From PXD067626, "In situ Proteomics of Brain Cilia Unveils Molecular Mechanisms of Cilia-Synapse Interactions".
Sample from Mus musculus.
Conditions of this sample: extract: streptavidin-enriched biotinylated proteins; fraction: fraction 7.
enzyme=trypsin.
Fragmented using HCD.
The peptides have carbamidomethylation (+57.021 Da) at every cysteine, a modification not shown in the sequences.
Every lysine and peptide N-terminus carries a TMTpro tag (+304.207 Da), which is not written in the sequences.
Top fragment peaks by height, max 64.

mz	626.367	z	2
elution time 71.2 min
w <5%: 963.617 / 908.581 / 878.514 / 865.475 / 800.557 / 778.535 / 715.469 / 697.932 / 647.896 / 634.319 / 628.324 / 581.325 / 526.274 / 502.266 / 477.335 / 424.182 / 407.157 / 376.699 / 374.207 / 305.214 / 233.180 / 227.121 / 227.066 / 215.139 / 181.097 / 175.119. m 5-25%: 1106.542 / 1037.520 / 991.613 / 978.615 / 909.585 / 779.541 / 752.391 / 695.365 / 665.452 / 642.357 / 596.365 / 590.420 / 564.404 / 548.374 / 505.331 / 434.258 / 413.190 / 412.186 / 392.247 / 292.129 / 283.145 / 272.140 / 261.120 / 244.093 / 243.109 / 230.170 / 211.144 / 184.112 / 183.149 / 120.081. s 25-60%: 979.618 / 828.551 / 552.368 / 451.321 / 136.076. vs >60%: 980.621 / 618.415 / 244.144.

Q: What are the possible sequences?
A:
  SLIPLYQN - almost certain, 98%

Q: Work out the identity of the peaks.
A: 261.120 -> y2 +QN; 424.182 -> y3 +Y; 634.319 -> y5 +PL; 392.247 -> b1 +S; 505.331 -> b2 +L; 618.415 -> b3 +I; 715.469 -> b4 +P; 828.551 -> b5 +L; 991.613 -> b6 +Y; 243.109 -> y2-H2O; 244.093 -> y2-NH3; 407.157 -> y3-NH3; 477.335 -> a2; 590.420 -> a3; 800.557 -> a5; 963.617 -> a6; 374.207 -> int. PLY; 502.266 -> int. PLYQ; 136.076 -> imm. Y; 305.214 -> intact tag

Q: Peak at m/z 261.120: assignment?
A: Ion: y2. m/z: 261.120. Corresponds to the last 2 residues (QN), charge 1+.

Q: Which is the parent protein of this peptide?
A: Ral GTPase-activating protein subunit alpha-1 (Ralgapa1, Q6GYP7), residues 1984 to 1991.

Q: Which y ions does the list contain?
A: y2, y3 and y5.

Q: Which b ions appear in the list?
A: b1, b2, b3, b4, b5 and b6.